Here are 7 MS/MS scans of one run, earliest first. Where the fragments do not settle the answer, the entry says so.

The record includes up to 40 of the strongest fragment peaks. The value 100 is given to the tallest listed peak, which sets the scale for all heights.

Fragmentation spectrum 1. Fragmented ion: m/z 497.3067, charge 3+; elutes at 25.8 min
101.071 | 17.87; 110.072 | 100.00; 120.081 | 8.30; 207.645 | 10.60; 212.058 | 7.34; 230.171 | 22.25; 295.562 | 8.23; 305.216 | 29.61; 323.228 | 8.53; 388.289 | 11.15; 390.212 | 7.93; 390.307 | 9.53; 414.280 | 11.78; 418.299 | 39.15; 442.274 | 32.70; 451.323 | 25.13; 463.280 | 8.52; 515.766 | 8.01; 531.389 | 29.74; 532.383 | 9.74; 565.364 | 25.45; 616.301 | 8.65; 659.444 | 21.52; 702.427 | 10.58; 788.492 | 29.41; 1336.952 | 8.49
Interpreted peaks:
- y1+ +K(tmtpro), 451.323
- y2+ +N, 565.364
- y3+ +H, 702.427
- b1+ +(tmtpro)-L, 418.299
- b2+ +L, 531.389
- b3+ +Q, 659.444
- b4+ +E, 788.492
- b5++ +H, 463.280
- a1+, 390.307
- imm Q, 101.071
- imm H, 110.072
- intact tag, 305.216
Suggested sequence: (tmtpro)-LLQEHNK(tmtpro), 0.90
Calculated monoisotopic mass: 1488.8910 Da
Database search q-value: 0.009

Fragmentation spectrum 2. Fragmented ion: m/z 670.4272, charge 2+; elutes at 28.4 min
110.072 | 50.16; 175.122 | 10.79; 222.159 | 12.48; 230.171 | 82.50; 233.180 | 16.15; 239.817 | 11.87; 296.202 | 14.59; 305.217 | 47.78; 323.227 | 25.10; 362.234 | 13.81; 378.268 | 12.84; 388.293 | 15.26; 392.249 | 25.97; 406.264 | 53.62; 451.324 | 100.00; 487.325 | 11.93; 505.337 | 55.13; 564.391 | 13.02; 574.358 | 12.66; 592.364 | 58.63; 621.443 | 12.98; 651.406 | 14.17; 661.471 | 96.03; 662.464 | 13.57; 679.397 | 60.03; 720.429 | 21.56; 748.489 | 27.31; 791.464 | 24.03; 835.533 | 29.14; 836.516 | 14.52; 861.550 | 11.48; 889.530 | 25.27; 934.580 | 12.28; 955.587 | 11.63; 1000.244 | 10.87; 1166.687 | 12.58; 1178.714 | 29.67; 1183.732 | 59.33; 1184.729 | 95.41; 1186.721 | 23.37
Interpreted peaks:
- y1+ +K(tmtpro), 451.324
- y4+ +SPI, 748.489
- y5+ +S, 835.533
- y6+ +V, 934.580
- b1+ +(tmtpro)-T, 406.264
- b2+ +V, 505.337
- b3+ +S, 592.364
- b4+ +S, 679.397
- b6+ +PI, 889.530
- b2-H2O+, 487.325
- b3-H2O+, 574.358
- a1+, 378.268
- a4+, 651.406
- intact tag, 305.217
Suggested sequence: (tmtpro)-TVSSPIK(tmtpro), 0.70; alternatively (tmtpro)-TVSSPLK(tmtpro), 0.10

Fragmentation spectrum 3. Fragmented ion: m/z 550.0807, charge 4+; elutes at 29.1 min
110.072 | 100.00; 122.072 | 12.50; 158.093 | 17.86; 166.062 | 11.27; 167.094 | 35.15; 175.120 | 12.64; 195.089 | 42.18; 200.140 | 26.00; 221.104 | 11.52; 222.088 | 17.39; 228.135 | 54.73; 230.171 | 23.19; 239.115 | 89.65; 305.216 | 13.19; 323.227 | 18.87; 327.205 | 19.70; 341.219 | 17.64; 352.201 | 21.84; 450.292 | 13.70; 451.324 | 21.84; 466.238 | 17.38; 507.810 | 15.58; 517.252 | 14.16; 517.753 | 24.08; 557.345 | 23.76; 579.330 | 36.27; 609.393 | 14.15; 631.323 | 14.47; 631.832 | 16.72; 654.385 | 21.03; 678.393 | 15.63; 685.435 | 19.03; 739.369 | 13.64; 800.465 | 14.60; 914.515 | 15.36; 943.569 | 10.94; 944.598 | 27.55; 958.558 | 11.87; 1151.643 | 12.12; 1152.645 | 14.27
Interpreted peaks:
- y1+ +R, 175.120
- y12+, 1151.643
- y1-NH3+, 158.093
- y6-NH3+, 678.393
- intact tag, 305.216
- y12+ isotope, 1152.645
Suggested sequence: (tmtpro)-RASASRLVSGGVGGPRPLR, 0.55

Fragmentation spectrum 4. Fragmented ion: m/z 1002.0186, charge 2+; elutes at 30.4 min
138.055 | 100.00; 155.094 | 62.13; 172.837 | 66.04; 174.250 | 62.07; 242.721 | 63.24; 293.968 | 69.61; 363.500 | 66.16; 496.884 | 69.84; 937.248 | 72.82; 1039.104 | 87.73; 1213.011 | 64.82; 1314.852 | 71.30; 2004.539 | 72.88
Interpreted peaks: -
Suggested sequence: not identified

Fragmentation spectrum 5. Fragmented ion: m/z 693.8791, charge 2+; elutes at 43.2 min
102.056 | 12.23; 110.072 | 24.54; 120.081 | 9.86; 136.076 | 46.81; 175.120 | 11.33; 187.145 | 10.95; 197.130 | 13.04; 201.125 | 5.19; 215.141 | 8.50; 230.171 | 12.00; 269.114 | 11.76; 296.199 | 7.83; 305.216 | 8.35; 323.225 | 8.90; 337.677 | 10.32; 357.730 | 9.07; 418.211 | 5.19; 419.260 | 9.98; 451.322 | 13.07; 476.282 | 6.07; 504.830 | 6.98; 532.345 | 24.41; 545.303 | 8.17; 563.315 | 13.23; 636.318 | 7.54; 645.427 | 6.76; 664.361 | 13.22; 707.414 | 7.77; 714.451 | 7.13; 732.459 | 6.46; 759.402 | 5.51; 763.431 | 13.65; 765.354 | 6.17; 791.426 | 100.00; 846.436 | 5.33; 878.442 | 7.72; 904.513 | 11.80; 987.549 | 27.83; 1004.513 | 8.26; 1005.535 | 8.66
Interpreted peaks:
- y2+ +YS, 269.114
- b2+ +(tmtpro)-GG, 419.260
- b3+ +G, 476.282
- b4+ +S, 563.315
- b6+ +EV, 791.426
- b7+ +I, 904.513
- b4-H2O+, 545.303
- b8-H2O+, 987.549
- a6+, 763.431
- internal IT-CO, 187.145
- internal IT-H2O, 197.130
- internal IT, 215.141
- imm E, 102.056
- imm Y, 136.076
- intact tag, 305.216
Suggested sequence: (tmtpro)-GGGSEVITIYS, 0.90
Calculated monoisotopic mass: 1385.7363 Da
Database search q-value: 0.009

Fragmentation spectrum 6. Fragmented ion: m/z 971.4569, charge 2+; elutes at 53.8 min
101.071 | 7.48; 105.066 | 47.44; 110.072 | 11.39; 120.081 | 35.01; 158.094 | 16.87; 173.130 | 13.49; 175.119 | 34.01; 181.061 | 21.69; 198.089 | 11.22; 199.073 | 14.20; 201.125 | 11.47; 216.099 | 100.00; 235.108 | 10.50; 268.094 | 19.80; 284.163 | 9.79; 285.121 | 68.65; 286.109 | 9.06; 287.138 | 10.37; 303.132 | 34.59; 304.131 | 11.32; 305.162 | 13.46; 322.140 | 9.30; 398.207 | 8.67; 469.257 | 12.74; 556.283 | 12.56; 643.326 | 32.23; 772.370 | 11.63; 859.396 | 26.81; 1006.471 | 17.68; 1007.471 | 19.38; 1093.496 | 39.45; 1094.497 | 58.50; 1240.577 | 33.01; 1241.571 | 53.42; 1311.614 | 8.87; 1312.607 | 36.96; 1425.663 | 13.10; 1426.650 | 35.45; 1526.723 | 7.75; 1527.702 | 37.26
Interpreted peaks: -
Suggested sequence: no peptide assigned

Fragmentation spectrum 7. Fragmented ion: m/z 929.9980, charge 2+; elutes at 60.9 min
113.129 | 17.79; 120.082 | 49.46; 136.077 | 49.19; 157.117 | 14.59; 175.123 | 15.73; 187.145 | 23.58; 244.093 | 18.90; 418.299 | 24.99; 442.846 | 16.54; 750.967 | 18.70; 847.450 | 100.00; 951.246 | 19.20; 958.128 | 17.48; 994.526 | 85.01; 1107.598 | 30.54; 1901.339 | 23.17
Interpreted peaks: -
Suggested sequence: no reliable match

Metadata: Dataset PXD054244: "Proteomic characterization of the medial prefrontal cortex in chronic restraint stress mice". The sample comes from Mus musculus. Sample details: material: medial prefrontal cortex. Enzyme: trypsin. The peptides were measured on Orbitrap Fusion Lumos.